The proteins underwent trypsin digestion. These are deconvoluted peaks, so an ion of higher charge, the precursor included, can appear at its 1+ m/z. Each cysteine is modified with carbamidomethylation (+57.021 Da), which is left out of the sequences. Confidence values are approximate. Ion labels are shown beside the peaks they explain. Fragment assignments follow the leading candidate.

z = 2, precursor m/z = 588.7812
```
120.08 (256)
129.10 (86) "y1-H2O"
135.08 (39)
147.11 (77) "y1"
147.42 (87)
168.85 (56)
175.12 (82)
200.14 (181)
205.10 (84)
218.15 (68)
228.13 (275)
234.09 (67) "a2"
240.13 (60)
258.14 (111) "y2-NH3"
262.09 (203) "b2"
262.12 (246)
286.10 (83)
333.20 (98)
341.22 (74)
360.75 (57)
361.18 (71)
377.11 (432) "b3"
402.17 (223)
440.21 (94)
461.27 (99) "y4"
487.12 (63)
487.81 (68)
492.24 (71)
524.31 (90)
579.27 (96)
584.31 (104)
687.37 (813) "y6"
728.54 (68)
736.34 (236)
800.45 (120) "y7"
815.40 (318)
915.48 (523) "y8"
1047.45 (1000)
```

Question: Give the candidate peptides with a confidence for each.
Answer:
1. TCDLPESVQK	0.99